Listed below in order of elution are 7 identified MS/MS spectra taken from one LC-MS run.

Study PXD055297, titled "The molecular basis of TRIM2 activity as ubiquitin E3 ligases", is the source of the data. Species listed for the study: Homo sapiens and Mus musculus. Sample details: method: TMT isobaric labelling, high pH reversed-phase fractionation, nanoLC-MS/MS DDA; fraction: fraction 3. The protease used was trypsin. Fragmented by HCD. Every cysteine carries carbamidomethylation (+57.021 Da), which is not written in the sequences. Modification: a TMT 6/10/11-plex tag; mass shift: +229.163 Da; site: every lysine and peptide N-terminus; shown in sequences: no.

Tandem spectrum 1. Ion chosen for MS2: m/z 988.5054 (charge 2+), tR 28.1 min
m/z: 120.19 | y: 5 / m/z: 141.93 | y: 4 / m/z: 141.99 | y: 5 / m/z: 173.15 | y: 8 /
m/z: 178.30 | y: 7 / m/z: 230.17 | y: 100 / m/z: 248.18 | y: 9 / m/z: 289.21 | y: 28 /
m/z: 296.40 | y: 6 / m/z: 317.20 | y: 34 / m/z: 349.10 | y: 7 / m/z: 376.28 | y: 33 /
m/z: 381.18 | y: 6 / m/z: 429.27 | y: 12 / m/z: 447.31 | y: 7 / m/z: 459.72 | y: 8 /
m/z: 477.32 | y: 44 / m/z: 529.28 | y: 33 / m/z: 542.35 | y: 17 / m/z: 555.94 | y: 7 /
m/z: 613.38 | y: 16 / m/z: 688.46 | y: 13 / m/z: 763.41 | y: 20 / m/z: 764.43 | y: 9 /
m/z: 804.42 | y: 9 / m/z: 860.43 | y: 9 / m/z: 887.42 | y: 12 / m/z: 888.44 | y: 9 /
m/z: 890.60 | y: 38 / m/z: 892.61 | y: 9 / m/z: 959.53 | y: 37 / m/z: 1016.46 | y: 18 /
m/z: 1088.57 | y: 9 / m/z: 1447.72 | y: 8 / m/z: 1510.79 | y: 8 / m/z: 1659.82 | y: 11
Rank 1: SPDTQEEPVGNDTK with an M+1 precursor (very strong)
PTMs: only the fixed ones; Molecular formula: C77[13C]8H137N19[15N]2O32; Explained intensity: 60%; Order taken from the database: P2-D3, T4-E6, P8-V9, G10-D12
What each peak is:
376.28 y1
477.32 y2
763.41 y5
959.53 y7
1088.57 y8
317.20 b1
529.28 b3
887.42 b6
1016.46 b7
289.21 a1
230.17 tag ion

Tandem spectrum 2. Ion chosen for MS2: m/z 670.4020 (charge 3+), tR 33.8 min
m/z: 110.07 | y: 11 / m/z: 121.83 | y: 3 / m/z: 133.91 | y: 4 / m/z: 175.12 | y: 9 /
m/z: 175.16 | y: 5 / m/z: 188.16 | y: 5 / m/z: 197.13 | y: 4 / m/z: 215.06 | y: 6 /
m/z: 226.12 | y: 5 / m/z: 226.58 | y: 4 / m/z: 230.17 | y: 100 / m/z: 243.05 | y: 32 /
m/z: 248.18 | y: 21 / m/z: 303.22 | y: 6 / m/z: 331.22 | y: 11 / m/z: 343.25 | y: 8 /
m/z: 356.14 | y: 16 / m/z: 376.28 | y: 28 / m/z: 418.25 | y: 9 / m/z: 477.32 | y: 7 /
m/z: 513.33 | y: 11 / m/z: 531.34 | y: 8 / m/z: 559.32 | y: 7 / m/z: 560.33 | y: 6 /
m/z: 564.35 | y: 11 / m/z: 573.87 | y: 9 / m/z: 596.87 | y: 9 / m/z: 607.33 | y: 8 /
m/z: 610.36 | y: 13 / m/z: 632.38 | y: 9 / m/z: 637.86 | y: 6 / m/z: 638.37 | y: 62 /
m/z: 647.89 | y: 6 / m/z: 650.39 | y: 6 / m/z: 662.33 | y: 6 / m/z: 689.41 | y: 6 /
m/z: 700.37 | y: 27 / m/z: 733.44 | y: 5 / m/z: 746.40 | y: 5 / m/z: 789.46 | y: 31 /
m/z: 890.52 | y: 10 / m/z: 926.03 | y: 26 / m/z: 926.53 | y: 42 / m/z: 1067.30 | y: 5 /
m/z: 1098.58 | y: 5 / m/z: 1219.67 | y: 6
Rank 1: TSLTTEKPQSTK with an M+1 precursor (very strong)
PTMs: only the fixed ones; Molecular formula: C79[13C]12H157N18[15N]3O28; Explained intensity: 41%; Order taken from the database: T5-E6, P8-Q9
What each peak is:
376.28 y1
477.32 y2
564.35 y3
789.46 y5
573.87 y6²⁺
331.22 b1
418.25 b2
531.34 b3
632.38 b4
610.36 b7²⁺
513.33 b3-H2O
650.39 b8-NH3²⁺
303.22 a1
230.17 tag ion

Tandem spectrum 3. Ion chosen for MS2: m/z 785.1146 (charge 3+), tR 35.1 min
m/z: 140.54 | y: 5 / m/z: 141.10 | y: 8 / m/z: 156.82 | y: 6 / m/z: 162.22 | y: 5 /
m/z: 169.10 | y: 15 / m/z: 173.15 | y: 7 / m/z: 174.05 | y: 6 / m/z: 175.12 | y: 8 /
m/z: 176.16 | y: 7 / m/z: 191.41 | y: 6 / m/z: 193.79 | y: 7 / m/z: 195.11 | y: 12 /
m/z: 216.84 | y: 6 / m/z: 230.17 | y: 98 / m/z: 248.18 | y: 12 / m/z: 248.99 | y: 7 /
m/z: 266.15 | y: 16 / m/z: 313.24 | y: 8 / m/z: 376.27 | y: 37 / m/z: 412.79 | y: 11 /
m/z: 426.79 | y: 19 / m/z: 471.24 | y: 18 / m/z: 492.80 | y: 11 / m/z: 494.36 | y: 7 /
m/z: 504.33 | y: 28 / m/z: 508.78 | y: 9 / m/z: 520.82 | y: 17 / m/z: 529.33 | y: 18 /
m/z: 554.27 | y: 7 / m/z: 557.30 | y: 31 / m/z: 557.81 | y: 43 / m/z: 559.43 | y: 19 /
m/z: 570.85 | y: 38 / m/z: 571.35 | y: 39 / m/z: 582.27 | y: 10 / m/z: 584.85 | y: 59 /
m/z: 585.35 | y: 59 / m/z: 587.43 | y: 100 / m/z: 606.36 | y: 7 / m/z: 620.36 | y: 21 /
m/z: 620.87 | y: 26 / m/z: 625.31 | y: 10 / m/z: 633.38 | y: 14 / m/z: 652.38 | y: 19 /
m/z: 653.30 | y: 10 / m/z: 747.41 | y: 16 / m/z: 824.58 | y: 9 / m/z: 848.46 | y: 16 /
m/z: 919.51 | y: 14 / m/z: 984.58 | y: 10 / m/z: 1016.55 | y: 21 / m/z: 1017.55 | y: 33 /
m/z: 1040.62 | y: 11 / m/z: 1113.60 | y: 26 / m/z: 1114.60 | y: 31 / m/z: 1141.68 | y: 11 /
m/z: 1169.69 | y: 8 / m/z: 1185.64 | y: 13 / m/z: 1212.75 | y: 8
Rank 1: KPPAMGQAPPATNEQK with an M+1 precursor (very strong)
PTMs: only the fixed ones; Molecular formula: C95[13C]12H177N24[15N]3O29S; Explained intensity: 67%; Order taken from the database: P2-A4, M5-G6
What each peak is:
376.27 y1
504.33 y2
633.38 y3
747.41 y4
848.46 y5
919.51 y6
1016.55 y7
508.78 y7²⁺
1113.60 y8
557.30 y8²⁺
587.43 b1
426.79 b4²⁺
1040.62 b6
520.82 b6²⁺
584.85 b7²⁺
620.36 b8²⁺
559.43 a1
266.15 int(PPA)
582.27 int(PPAMGQ)
230.17 tag ion
557.81 y8²⁺ iso1
585.35 b7²⁺ iso1
620.87 b8²⁺ iso1
1017.55 y7 iso1
1114.60 y8 iso1

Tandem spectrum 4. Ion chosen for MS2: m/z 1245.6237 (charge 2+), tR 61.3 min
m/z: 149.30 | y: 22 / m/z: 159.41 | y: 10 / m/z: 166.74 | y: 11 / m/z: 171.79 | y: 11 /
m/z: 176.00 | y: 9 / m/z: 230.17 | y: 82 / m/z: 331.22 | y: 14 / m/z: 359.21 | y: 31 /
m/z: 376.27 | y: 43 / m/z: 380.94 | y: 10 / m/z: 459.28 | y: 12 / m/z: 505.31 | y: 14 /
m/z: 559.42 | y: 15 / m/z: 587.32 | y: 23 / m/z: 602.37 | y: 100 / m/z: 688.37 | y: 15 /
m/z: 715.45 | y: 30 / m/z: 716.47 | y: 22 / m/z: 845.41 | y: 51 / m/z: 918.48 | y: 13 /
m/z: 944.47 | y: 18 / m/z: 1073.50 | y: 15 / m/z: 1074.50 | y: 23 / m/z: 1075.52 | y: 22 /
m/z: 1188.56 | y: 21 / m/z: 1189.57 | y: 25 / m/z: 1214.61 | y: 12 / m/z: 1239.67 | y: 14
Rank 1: EVEEEVENPEM[Oxidation]VDLPEK with an M+1 precursor (strong)
PTMs: oxidation on M11; Molecular formula: C101[13C]8H175N21[15N]2O40S; Explained intensity: 65%; Order taken from the database: V2-E3, N8-D13
What each peak is:
376.27 y1
505.31 y2
602.37 y3
715.45 y4
359.21 b1
587.32 b3
845.41 b5
944.47 b6
1073.50 b7
331.22 a1
230.17 tag ion
1074.50 b7 iso1

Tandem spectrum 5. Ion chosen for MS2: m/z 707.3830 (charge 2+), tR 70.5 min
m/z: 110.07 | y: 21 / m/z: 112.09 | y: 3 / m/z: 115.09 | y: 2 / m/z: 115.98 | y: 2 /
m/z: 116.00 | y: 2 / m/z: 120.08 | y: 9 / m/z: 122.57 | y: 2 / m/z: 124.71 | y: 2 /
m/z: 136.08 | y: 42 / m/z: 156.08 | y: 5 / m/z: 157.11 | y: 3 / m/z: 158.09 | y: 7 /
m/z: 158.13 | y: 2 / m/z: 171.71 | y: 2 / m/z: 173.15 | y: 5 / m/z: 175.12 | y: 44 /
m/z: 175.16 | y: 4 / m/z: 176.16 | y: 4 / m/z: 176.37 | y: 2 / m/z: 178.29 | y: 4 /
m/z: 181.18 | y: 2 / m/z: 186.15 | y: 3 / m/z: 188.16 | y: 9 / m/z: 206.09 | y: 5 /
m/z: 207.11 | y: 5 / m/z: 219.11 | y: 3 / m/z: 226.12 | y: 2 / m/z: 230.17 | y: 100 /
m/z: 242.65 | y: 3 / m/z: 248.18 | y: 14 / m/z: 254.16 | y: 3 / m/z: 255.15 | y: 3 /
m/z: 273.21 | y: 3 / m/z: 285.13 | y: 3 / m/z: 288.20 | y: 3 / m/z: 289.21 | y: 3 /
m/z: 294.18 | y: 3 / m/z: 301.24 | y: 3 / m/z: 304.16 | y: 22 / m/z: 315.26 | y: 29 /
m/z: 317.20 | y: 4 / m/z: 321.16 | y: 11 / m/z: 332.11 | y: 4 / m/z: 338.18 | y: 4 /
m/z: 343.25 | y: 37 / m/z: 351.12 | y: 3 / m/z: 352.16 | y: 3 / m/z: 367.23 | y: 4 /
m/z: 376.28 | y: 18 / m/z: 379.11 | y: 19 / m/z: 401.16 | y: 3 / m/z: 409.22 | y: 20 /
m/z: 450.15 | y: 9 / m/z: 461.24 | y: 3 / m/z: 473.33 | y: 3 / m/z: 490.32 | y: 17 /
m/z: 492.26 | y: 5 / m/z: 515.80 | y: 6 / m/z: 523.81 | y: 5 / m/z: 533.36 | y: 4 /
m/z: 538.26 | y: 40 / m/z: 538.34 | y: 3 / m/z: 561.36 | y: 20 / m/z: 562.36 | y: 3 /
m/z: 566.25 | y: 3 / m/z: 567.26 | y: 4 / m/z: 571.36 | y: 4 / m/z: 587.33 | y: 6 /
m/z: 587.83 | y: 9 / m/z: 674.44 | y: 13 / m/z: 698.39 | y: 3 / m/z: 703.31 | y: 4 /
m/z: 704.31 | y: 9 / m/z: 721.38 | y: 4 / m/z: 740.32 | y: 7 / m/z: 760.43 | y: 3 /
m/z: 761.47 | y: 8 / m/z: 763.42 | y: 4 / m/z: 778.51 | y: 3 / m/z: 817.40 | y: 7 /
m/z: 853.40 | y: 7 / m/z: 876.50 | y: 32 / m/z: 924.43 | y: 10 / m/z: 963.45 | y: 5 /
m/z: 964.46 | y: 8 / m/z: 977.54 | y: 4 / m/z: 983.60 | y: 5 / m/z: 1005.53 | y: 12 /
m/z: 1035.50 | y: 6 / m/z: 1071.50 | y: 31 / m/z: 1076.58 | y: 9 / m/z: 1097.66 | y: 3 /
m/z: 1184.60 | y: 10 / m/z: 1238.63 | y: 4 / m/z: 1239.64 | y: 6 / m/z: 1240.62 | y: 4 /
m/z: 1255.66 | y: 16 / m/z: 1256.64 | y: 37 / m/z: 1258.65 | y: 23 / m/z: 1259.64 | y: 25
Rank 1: IFALSDEAYR (very strong)
PTMs: only the fixed ones; Molecular formula: C62[13C]4H101N14[15N]O19; Explained intensity: 55%; Peptide ends: one end was not made by the enzyme; Order taken from the database: none
What each peak is:
175.12 y1
338.18 y2
409.22 y3
538.26 y4
740.32 y6
853.40 y7
924.43 y8
1071.50 y9
343.25 b1
490.32 b2
561.36 b3
674.44 b4
761.47 b5
876.50 b6
1005.53 b7
1076.58 b8
1239.64 b9
157.11 y1-H2O
158.09 y1-NH3
321.16 y2-NH3
315.26 a1
533.36 a3
977.54 a7
219.11 int(FA)
332.11 int(SDE)
112.09 Imm-R-NH3
120.08 Imm-F
136.08 Imm-Y
230.17 tag ion

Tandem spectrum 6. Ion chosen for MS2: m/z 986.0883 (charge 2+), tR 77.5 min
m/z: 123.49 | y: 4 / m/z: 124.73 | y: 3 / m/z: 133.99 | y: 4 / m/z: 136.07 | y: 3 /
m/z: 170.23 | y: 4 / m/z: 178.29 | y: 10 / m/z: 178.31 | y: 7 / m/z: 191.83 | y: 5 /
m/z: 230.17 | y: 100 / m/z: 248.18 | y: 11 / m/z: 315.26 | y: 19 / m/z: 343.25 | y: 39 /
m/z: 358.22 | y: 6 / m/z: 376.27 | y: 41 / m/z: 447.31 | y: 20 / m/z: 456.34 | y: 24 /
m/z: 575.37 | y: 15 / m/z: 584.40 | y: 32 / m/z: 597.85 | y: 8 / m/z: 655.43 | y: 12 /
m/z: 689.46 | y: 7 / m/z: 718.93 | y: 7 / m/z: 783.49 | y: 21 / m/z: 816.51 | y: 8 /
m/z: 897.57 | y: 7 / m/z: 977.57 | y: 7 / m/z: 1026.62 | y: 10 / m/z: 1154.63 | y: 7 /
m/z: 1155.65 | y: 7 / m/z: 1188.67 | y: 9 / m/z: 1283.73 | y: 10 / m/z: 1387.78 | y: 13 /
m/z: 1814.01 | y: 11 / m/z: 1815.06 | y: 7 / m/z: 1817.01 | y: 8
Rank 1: LLQAQLEEQLQAK with an M+1 precursor (very strong)
PTMs: only the fixed ones; Molecular formula: C82[13C]8H154N20[15N]2O26; Explained intensity: 65%; Order taken from the database: L6-E8, Q9-L10
What each peak is:
376.27 y1
447.31 y2
575.37 y3
816.51 y5
343.25 b1
456.34 b2
584.40 b3
655.43 b4
783.49 b5
315.26 a1
230.17 tag ion

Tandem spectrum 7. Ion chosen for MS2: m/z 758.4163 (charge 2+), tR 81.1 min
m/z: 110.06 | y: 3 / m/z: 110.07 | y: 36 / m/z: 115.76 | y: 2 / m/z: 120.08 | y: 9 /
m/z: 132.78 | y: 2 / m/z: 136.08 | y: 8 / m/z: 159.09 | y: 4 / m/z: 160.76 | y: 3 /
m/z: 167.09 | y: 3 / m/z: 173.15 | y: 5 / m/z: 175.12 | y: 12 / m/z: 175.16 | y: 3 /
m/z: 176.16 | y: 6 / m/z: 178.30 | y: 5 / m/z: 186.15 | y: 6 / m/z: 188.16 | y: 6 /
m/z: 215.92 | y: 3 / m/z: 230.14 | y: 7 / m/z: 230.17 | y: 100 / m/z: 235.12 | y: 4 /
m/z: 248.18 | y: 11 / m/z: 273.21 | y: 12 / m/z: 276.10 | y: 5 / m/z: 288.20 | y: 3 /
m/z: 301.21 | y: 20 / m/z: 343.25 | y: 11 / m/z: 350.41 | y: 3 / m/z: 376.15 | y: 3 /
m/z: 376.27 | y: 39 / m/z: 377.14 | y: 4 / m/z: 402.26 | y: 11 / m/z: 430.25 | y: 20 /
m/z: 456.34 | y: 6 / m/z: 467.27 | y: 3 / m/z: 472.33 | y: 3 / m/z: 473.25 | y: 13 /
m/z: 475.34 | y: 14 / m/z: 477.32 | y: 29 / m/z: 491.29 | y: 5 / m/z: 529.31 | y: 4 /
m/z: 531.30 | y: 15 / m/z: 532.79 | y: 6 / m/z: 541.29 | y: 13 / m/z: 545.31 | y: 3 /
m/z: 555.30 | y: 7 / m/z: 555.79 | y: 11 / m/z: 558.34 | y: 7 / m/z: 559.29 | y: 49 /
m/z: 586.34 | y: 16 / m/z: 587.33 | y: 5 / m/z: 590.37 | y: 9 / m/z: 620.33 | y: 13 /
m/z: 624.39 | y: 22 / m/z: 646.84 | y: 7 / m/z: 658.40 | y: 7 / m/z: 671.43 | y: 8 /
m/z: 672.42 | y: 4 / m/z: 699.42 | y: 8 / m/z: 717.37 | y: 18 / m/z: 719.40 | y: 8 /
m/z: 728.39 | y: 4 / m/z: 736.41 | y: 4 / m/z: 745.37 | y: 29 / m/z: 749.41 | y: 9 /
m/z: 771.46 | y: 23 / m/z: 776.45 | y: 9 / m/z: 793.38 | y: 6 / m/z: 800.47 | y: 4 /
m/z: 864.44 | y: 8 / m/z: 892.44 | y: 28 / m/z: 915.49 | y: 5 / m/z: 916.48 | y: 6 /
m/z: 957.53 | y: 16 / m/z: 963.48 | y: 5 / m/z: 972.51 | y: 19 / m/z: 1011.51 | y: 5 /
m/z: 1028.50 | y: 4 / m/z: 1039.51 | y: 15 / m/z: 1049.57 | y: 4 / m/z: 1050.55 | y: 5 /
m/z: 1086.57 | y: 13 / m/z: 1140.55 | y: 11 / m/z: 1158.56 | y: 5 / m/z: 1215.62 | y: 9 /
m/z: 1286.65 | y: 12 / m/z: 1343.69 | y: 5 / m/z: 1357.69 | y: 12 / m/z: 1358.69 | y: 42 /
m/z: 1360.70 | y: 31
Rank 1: AEEWFFTK (very strong)
PTMs: only the fixed ones; Molecular formula: C68[13C]8H108N12[15N]2O18; Explained intensity: 50%; Peptide ends: one end was not made by the enzyme; Order taken from the database: none
What each peak is:
376.27 y1
477.32 y2
624.39 y3
771.46 y4
957.53 y5
1086.57 y6
1215.62 y7
301.21 b1
430.25 b2
559.29 b3
745.37 b4
892.44 b5
1039.51 b6
1140.55 b7
273.21 a1
402.26 a2
531.30 a3
717.37 a4
864.44 a5
1011.51 a6
749.41 precursor-H2O²⁺
120.08 Imm-F
159.09 Imm-W
230.17 tag ion